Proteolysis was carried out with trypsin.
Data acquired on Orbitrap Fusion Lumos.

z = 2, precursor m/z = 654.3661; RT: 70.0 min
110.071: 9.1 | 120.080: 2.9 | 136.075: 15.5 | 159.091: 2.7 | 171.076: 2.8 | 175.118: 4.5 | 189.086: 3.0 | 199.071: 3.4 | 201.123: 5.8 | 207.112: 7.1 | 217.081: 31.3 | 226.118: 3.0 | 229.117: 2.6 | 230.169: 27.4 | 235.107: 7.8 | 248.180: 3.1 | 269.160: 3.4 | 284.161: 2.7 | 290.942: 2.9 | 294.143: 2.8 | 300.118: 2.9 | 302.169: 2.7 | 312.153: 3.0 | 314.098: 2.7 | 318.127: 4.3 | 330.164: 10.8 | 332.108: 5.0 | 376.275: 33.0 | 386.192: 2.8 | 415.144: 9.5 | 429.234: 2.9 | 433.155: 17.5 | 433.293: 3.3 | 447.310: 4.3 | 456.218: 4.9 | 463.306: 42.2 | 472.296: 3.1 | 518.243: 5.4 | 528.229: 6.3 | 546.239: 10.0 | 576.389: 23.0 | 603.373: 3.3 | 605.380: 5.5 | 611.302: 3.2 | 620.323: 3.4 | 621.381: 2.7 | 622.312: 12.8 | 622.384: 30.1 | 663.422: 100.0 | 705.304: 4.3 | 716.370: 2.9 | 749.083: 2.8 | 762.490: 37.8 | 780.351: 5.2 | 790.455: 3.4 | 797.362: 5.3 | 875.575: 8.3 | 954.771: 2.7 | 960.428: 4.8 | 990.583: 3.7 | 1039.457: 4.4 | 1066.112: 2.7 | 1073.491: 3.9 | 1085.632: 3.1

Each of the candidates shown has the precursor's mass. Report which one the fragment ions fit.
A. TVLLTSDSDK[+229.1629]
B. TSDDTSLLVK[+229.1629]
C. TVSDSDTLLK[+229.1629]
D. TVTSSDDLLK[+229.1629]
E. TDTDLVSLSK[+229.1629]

E. How many b and y ions match? 2 for A, 2 for B, 2 for C, 3 for D and 10 for E.

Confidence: secure, 99%
Identified fragments:
mz,ion
189.09,a2
199.07,b2-H2O
201.12,internal SL
217.08,b2
229.12,internal DL
230.17,whole tag
300.12,b3-H2O
312.15,internal TDL-H2O
314.10,internal DTD-H2O
318.13,b3
330.16,internal TDL
332.11,internal DTD
376.28,y1
415.14,b4-H2O
429.23,internal TDLV
433.16,b4
463.31,y2
518.24,a5
528.23,b5-H2O
546.24,b5
576.39,y3
663.42,y4
762.49,y5
875.58,y6